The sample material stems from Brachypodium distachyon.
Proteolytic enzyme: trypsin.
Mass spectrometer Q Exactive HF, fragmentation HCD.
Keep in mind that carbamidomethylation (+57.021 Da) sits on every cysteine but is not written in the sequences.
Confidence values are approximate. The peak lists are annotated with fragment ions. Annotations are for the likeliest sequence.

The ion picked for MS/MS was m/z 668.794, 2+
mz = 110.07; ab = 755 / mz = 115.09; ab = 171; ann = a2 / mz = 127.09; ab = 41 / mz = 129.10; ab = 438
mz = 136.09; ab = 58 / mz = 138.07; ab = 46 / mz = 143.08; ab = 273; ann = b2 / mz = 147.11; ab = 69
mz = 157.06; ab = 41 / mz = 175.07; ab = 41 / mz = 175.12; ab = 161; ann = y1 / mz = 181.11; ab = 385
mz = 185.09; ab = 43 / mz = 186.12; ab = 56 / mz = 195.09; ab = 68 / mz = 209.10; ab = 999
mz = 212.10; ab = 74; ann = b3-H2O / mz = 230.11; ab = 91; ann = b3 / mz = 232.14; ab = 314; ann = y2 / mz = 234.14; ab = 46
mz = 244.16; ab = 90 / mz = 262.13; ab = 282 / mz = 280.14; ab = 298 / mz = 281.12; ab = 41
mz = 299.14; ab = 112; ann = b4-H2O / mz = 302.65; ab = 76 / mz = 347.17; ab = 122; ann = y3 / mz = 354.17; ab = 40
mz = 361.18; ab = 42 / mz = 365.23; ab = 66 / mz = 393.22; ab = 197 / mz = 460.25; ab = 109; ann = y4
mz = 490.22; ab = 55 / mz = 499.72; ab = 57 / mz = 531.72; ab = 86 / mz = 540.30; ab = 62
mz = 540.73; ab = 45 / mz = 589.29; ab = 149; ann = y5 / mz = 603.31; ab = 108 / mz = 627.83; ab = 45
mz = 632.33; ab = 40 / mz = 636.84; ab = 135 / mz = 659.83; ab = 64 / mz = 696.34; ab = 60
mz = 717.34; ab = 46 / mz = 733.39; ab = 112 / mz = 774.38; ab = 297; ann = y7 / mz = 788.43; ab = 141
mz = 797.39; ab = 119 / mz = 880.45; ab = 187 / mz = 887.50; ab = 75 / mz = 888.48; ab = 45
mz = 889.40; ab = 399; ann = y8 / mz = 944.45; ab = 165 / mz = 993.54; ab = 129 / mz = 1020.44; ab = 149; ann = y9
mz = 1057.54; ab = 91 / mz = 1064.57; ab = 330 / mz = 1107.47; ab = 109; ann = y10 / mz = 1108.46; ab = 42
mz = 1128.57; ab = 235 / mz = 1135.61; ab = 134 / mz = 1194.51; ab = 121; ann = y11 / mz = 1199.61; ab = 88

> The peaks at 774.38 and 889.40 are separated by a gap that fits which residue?
The distance between the peaks is 115.02, which fits the residue mass of aspartate (D), 115.03.

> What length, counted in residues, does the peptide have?
Number of residues: 13.

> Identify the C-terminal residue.
Arginine (R).

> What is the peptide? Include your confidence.
1) AASSMDGQELDGR, probability 0.99
Likely co-fragmented peptide: HAALFTSTVM[+15.9949]SR (2+), giving 209.10 [b2]; 280.14 [b3]; 393.22 [b4]; 696.34 [y6]; 944.45 [y8]; 1057.54 [y9]; 1128.57 [y10]; 1199.61 [y11]